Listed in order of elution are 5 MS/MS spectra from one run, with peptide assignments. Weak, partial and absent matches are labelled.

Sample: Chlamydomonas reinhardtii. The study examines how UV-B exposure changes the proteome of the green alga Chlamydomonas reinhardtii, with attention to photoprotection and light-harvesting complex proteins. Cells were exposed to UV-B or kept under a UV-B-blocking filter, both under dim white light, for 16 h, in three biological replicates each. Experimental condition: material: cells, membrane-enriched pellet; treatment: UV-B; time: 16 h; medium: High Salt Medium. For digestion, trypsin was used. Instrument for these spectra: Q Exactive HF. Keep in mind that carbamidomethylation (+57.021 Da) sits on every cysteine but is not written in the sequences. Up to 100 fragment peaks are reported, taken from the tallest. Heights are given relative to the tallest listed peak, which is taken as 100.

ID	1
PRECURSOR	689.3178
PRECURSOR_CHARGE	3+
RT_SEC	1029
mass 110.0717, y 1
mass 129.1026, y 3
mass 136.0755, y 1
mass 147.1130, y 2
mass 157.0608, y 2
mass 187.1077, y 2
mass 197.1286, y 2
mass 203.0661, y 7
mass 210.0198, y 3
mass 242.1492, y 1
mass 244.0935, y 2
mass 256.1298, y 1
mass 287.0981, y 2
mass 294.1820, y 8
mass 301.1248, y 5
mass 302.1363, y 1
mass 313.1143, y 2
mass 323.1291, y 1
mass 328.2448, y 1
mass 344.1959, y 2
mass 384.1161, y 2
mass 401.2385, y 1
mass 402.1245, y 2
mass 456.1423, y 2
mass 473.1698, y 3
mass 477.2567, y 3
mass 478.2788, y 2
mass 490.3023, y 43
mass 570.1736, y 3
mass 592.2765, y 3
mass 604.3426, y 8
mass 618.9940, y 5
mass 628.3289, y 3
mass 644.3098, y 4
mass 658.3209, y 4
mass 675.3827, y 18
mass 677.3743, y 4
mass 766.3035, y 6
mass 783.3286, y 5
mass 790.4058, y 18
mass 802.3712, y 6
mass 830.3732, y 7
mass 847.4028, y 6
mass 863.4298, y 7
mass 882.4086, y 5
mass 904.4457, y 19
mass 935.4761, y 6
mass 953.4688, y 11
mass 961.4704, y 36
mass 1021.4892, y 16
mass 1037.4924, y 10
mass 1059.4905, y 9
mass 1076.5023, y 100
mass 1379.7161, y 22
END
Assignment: none found

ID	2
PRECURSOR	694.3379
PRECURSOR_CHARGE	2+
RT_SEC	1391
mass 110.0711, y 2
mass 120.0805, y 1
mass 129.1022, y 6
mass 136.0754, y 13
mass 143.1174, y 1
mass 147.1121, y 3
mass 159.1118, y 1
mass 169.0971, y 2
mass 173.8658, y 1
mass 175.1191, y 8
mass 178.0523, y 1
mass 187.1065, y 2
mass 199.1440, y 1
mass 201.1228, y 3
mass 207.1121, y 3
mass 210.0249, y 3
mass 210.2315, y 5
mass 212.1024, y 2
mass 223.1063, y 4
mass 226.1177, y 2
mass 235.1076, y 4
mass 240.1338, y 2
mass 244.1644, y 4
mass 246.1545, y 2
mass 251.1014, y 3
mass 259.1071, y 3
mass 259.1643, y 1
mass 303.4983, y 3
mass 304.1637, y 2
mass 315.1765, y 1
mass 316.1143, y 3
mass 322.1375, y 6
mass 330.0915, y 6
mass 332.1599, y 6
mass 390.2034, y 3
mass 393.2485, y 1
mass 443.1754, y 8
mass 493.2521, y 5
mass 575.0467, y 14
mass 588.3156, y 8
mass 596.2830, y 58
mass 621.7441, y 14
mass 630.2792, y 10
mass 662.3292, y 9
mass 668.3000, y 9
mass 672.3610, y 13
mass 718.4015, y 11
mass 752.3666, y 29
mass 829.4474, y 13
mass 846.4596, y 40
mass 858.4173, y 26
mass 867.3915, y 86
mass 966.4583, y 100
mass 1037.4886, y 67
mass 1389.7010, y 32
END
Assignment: VSYAVDTFNTNR picked at isotope +1
Conf.: near certain
Ion assignments:
120.0805 → F immonium
136.0754 → Y immonium
159.1118 → a2
169.0971 → b2-18
175.1191 → y1
187.1065 → b2
207.1121 → internal YA-28
223.1063 → internal SY-28
235.1076 → internal YA
251.1014 → internal SY
322.1375 → internal SYA
332.1599 → b3-18
390.2034 → y3
752.3666 → y6
867.3915 → y7
966.4583 → y8
1037.4886 → y9

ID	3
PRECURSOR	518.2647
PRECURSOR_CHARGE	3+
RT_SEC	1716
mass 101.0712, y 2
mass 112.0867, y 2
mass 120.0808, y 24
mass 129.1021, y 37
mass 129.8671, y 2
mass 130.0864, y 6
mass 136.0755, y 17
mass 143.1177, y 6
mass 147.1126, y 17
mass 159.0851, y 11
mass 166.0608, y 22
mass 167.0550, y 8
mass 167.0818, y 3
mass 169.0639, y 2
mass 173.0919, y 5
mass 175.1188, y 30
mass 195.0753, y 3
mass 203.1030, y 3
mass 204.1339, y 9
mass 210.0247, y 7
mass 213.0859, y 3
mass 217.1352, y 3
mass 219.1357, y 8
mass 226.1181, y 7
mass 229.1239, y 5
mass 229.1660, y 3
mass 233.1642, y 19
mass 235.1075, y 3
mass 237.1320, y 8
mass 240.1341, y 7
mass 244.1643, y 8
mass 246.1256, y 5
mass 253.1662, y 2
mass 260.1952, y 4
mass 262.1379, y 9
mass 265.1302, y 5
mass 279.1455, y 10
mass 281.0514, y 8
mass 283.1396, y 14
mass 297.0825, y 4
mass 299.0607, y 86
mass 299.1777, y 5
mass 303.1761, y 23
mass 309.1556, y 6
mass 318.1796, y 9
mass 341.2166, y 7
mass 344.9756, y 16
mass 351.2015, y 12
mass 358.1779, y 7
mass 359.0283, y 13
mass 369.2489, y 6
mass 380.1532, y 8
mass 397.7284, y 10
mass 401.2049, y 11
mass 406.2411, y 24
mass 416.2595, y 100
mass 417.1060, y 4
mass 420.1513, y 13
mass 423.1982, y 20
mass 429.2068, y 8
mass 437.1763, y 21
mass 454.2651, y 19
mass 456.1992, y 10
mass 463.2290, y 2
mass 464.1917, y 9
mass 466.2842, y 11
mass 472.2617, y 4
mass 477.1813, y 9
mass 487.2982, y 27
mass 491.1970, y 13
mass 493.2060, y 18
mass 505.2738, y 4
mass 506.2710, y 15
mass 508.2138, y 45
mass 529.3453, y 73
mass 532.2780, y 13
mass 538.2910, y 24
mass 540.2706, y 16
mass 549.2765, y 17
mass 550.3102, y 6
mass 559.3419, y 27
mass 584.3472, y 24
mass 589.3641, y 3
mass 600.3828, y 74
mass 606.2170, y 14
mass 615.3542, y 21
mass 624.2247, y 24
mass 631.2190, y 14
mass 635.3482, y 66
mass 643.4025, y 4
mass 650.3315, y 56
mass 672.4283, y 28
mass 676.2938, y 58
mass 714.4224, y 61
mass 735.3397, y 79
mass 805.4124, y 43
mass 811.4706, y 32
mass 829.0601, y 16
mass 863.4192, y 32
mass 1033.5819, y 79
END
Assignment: (fo)-HVDEDEKLALLDK
Conf.: toss-up
Ion assignments:
129.1021 → y1-18
130.0864 → y1-17
147.1126 → y1
166.0608 → b1
237.1320 → a2
262.1379 → y2
265.1302 → b2
380.1532 → b3
559.3419 → y5
606.2170 → b5-18
624.2247 → b5
672.4283 → y6

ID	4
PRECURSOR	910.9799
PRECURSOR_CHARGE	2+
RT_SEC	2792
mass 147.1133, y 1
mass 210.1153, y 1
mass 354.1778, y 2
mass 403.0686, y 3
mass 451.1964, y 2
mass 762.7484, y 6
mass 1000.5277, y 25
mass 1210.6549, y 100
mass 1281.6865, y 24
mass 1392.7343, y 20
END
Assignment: GPGAGAQAPLPAEGALVMGR picked at isotope +1
Conf.: toss-up
Ion assignments:
354.1778 → internal PGAGA
1000.5277 → y10
1210.6549 → y12
1281.6865 → y13
1392.7343 → y14-17

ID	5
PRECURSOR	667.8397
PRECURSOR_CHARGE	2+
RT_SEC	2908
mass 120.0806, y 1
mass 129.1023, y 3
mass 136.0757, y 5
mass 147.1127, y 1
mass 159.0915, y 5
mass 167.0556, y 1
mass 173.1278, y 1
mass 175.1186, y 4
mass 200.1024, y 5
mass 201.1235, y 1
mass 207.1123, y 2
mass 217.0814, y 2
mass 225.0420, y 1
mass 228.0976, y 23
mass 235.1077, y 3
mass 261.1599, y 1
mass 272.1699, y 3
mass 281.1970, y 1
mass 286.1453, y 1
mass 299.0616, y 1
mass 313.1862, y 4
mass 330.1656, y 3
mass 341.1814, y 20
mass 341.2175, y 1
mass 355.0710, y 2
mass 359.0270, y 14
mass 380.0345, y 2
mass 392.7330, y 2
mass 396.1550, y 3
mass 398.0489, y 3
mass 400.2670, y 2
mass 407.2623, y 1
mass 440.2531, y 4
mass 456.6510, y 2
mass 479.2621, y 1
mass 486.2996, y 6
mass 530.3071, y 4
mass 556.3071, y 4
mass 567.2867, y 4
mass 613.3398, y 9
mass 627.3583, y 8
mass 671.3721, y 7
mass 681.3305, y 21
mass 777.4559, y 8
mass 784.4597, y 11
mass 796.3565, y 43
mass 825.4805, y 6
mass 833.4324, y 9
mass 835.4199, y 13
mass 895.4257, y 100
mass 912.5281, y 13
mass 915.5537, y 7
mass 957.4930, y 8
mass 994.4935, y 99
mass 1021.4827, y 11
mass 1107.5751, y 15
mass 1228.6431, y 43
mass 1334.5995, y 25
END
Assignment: (fo)-AGAIVVDNSSAFR
Conf.: likely
Ion assignments:
120.0806 → F immonium
175.1186 → y1
200.1024 → a3
228.0976 → b3
313.1862 → a4
341.1814 → b4
341.2175 → internal GAIV
440.2531 → b5
567.2867 → y5
681.3305 → y6
796.3565 → y7
895.4257 → y8
994.4935 → y9
1107.5751 → y10